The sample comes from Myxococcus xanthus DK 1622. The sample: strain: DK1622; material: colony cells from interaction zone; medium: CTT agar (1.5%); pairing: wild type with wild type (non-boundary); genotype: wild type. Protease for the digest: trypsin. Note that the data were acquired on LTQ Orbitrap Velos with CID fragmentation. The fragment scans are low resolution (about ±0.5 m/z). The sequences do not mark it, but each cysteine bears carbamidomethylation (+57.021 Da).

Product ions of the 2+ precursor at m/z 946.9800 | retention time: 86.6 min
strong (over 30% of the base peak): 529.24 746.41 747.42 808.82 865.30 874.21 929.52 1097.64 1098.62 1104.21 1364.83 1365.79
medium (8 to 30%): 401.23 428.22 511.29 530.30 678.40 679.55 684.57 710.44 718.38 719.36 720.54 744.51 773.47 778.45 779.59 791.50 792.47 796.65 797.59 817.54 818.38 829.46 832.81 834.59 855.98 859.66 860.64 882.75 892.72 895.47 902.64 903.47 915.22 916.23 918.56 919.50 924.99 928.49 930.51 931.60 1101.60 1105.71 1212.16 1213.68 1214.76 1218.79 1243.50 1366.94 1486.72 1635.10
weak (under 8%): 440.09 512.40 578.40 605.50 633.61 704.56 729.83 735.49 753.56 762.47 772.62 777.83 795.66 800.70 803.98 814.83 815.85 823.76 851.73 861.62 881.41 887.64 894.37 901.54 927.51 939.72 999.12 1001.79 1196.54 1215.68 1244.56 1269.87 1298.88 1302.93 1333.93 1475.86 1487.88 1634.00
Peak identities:
b(4): 401.23
b(5)-H2O: 511.29
b(5): 529.24
b(5) isotope: 530.30
y(6): 772.62
b(8)-H2O: 778.45
b(8)-NH3: 779.59
b(8): 796.65
b(8) isotope: 797.59
b(16)++: 874.21
y(7): 901.54
y(9): 1097.64
y(9) isotope: 1098.62
y(12): 1364.83
y(12) isotope: 1365.79
y(13)-NH3: 1475.86
b(14): 1486.72
b(14) isotope: 1487.88
b(15): 1634.00
b(15) isotope: 1635.10
Candidate: TPMAQPGLPVEHDLFIQ - very high
Mods: none
Elemental formula: C86H133N21O25S
Precursor mass error: -2.5 ppm
Cleavages seen: 8 of 16
From protein: Myo-inositol-1-phosphate synthase (MXAN_0452, Q1DF51)
Organism: Myxococcus xanthus
Precursor neutral mass: 1891.945 Da
Residues the ladder does not order: T1-A4, P6-L8, P9-V10, H12-L14